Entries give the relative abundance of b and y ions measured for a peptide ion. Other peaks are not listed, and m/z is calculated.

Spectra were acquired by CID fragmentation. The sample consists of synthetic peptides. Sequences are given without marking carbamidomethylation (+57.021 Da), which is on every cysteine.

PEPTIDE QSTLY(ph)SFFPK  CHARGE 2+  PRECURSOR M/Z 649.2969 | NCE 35
216.098 9 b_2
244.166 47 y_2
313.171 2 y_5(2+)
317.146 2 b_3
391.234 15 y_3
430.230 5 b_4
434.686 2 y_6(2+)
491.228 30 y_7(2+)
538.302 9 y_4
541.752 30 y_8(2+)
585.268 21 y_9(2+)
625.334 81 y_5
673.259 2 b_5
760.291 2 b_6
868.364 100 y_6
907.360 2 b_7
981.448 15 y_7
1054.428 12 b_8
1082.496 23 y_8
1151.481 5 b_9
1169.528 2 y_9

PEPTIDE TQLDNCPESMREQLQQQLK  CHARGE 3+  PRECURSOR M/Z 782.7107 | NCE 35
230.114 4 b_2
343.198 3 b_3
458.225 2 b_4
572.267 2 b_5
585.833 4 y_9(2+)
651.353 2 y_10(2+)
694.869 4 y_11(2+)
732.298 2 b_6
757.457 2 y_6
759.391 2 y_12(2+)
807.917 24 y_13(2+)
887.932 11 y_14(2+)
944.954 16 y_15(2+)
1002.467 38 y_16(2+)
1059.009 100 y_17(2+)

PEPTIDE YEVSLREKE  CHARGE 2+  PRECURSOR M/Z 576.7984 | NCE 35
276.155 10 y_2
293.113 100 b_2
337.695 2 y_5(2+)
381.211 6 y_6(2+)
392.182 16 b_3
405.198 4 y_3
430.745 74 y_7(2+)
479.214 2 b_4
495.267 18 y_8(2+)
503.272 30 b_8(2+)
561.299 26 y_4
674.383 15 y_5
748.399 15 b_6
761.415 86 y_6
860.484 88 y_7
877.441 18 b_7
989.526 5 y_8
1005.536 9 b_8

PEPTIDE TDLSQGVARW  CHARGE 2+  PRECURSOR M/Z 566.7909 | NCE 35
205.097 21 y_1
217.082 6 b_2
330.166 11 b_3
358.696 2 y_6(2+)
361.198 18 y_2
402.212 4 y_7(2+)
417.198 8 b_4
432.235 100 y_3
458.754 12 y_8(2+)
464.746 29 b_9(2+)
516.267 4 y_9(2+)
531.304 10 y_4
545.257 33 b_5
588.325 30 y_5
602.278 4 b_6
701.346 8 b_7
716.384 17 y_6
772.384 10 b_8
803.416 19 y_7
916.500 8 y_8
928.485 38 b_9

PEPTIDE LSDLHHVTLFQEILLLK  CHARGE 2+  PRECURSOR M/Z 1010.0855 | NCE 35
316.150 1 b_3
373.281 10 y_3
429.234 1 b_4
452.238 3 b_8(2+)
486.365 13 y_4
502.313 2 y_8(2+)
508.780 2 b_9(2+)
558.855 3 y_9(2+)
566.293 33 b_5
582.314 3 b_10(2+)
599.449 9 y_5
609.379 3 y_10(2+)
646.343 5 b_11(2+)
703.352 36 b_6
710.865 55 b_12(2+)
727.443 11 y_12(2+)
728.492 15 y_6
767.407 65 b_13(2+)
795.972 30 y_13(2+)
802.421 74 b_7
823.949 100 b_14(2+)
852.514 17 y_14(2+)
856.550 15 y_7
880.491 88 b_15(2+)
903.468 15 b_8
910.027 9 y_15(2+)
937.033 64 b_16(2+)
953.543 11 y_16(2+)
1003.619 12 y_8
1016.552 6 b_9
1116.703 24 y_9
1163.621 13 b_10
1217.750 74 y_10
1291.679 9 b_11
1316.819 51 y_11
1420.722 9 b_12
1453.878 68 y_12
1533.806 12 b_13
1590.937 3 y_13
1646.890 11 b_14
1759.974 9 b_15
1873.058 3 b_16

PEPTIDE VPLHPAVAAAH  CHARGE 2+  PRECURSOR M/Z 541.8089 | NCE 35
156.077 6 y_1
197.128 3 b_2
227.114 4 y_2
234.632 2 y_5(2+)
298.151 2 y_3
310.213 3 b_3
318.677 2 y_7(2+)
369.188 5 y_4
387.206 25 y_8(2+)
443.748 9 y_9(2+)
447.271 41 b_4
468.257 3 y_5
492.275 60 y_10(2+)
615.361 2 b_6
636.346 100 y_7
714.430 4 b_7
773.405 18 y_8
785.467 3 b_8
856.504 8 b_9
886.489 11 y_9
927.541 42 b_10
983.542 1 y_10

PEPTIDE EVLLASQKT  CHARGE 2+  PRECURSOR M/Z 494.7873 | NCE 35
229.118 16 b_2
248.160 8 y_2
267.648 3 y_5(2+)
324.190 23 y_6(2+)
342.202 13 b_3
376.219 12 y_3
380.732 28 y_7(2+)
430.266 15 y_8(2+)
435.258 41 b_8(2+)
455.286 20 b_4
463.251 97 y_4
526.324 22 b_5
534.288 100 y_5
613.356 6 b_6
647.372 37 y_6
741.414 11 b_7
760.456 32 y_7
859.525 2 y_8
869.509 18 b_8

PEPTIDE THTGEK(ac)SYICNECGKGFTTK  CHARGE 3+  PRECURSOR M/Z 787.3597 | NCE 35
239.114 8 b_2
340.162 3 b_3
341.200 1 y_6(2+)
349.208 2 y_3
369.711 1 y_7(2+)
392.185 1 b_7(2+)
397.183 2 b_4
449.726 3 y_8(2+)
473.717 1 b_8(2+)
496.277 5 y_4
514.247 1 y_9(2+)
526.226 3 b_5
530.259 1 b_9(2+)
553.298 8 y_5
571.269 4 y_10(2+)
651.284 6 y_11(2+)
667.296 2 b_11(2+)
681.393 5 y_6
696.331 4 b_6
707.826 7 y_12(2+)
731.817 4 b_12(2+)
738.414 6 y_7
832.874 3 y_14(2+)
840.343 1 b_14(2+)
898.445 5 y_8
904.391 1 b_15(2+)
917.927 11 y_15(2+)
932.901 3 b_16(2+)
946.427 4 b_8
982.448 4 y_16(2+)
1006.435 2 b_17(2+)
1010.959 72 y_17(2+)
1027.488 3 y_9
1056.959 2 b_18(2+)
1059.510 5 b_9
1061.483 100 y_18(2+)
1107.483 5 b_19(2+)
1130.012 2 y_19(2+)
1141.531 5 y_10
1219.541 1 b_10
1301.561 6 y_11
1414.645 2 y_12

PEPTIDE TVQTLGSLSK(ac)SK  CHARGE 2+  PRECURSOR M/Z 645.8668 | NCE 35
201.123 2 b_2
234.145 4 y_2
329.182 6 b_3
404.250 18 y_3
430.230 5 b_4
431.256 2 y_8(2+)
491.282 31 y_4
543.314 21 b_5
545.809 46 y_10(2+)
600.335 5 b_6
604.366 9 y_5
687.367 3 b_7
691.398 15 y_6
748.420 100 y_7
800.451 9 b_8
861.504 12 y_8
887.483 10 b_9
962.552 19 y_9
1057.589 4 b_10
1090.610 11 y_10
1144.621 4 b_11

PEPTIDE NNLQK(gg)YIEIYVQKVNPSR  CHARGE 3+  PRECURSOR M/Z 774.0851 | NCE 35
229.093 3 b_2
262.151 2 y_2
286.661 1 y_5(2+)
342.177 16 b_3
350.709 3 y_6(2+)
356.690 4 b_5(2+)
359.204 11 y_3
414.738 5 y_7(2+)
438.222 2 b_6(2+)
464.272 9 y_8(2+)
470.236 7 b_4
473.247 22 y_4
494.764 3 b_7(2+)
545.804 16 y_9(2+)
559.285 3 b_8(2+)
572.315 37 y_5
602.346 25 y_10(2+)
615.828 7 b_9(2+)
666.867 26 y_11(2+)
700.410 23 y_6
712.374 9 b_5
723.409 40 y_12(2+)
746.893 9 b_11(2+)
804.941 100 y_13(2+)
810.923 8 b_12(2+)
828.469 22 y_7
874.970 10 b_13(2+)
875.437 13 b_6
924.504 12 b_14(2+)
926.010 43 y_14(2+)
927.537 11 y_8
981.526 55 b_15(2+)
988.521 11 b_7
990.039 30 y_15(2+)
1030.052 4 b_16(2+)
1046.581 32 y_16(2+)
1073.568 8 b_17(2+)
1090.600 10 y_9
1103.603 7 y_17(2+)
1117.564 9 b_8
1203.684 2 y_10
1230.648 5 b_9
1332.727 2 y_11
1393.711 2 b_10
1445.811 1 y_12
1492.779 3 b_11